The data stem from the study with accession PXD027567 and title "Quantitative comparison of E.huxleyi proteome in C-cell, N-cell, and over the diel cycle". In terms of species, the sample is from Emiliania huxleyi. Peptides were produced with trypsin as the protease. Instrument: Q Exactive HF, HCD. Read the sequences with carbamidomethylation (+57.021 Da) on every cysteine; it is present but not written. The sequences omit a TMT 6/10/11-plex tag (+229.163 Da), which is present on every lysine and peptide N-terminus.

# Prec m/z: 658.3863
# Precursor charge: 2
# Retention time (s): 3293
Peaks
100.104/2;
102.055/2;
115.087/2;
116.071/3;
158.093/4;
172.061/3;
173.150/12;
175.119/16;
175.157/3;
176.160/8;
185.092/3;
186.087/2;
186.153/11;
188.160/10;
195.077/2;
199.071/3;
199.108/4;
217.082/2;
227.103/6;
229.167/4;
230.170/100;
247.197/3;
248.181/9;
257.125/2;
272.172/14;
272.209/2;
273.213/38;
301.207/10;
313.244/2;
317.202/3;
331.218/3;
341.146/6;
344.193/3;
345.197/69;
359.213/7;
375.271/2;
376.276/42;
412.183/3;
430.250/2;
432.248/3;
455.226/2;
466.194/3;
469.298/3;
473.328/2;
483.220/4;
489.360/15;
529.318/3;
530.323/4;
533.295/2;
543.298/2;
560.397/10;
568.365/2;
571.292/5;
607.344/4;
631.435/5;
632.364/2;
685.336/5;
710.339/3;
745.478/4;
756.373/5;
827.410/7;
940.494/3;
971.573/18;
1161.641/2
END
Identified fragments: 376.276 is y1 +K; 489.360 is y2 +I; 560.397 is y3 +A; 631.435 is y4 +A; 745.478 is y5 +N; 971.573 is y7 +PE; 345.197 is b1 +D; 571.292 is b3 +PE; 685.336 is b4 +N; 756.373 is b5 +A; 827.410 is b6 +A; 940.494 is b7 +I; 317.202 is a1; 543.298 is a3; 257.125 is internal NAA; 341.146 is internal PEN; 412.183 is internal PENA; 483.220 is internal PENAA; 102.055 is imm(E); 230.170 is cleaved tag
Interpretation: DPENAAIK
Confidence: near certain, 99%
Modified residues: only the fixed ones; Elemental formula: C52[13C]8H100N12[15N]2O18; Share of listed intensity explained: 58%; Bonds covered: 6 of 7; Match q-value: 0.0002; From protein: Tetratricopeptide repeat protein (EMIHUDRAFT_105039, R1DJG5); Location: 96-103; Species: Emiliania huxleyi